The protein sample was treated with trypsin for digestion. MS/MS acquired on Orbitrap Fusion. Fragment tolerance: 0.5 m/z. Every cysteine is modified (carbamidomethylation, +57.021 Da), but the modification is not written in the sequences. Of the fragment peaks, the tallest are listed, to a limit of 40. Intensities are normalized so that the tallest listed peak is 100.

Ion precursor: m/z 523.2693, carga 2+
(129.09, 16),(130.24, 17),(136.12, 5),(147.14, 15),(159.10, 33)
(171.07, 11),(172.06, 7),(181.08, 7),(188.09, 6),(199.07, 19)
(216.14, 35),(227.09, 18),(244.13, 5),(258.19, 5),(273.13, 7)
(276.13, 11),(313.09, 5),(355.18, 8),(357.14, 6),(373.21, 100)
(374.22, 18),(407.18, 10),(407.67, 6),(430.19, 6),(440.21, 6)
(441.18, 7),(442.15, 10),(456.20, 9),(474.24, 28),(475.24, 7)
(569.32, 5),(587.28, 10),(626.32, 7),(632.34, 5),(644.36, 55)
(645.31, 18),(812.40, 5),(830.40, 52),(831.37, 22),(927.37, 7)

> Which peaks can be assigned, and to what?
y1 +K	147.14
y2 +E	276.13
y3 +P	373.21
y4 +T	474.24
y5 +L	587.28
y6 +G	644.36
y7 +W	830.40
b2 +TN	216.14
y1-H2O	129.09
y2-H2O	258.19
y3-H2O	355.18
y4-H2O	456.20
y5-H2O	569.32
y6-H2O	626.32
y7-H2O	812.40
y8-NH3	927.37
b2-NH3	199.07
b4-H2O	441.18
b4-NH3	442.15
a2	188.09
imm. W	159.10
y4 13C	475.24
y6 13C	645.31
y7 13C	831.37

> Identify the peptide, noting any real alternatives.
TNWGLTPEK
Confidence: 0.99
Not ruled out: n/a

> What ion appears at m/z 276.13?
m/z 276.13 is labelled y2, which refers to the last 2 residues (EK), charge 1+.

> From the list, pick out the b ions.
b2.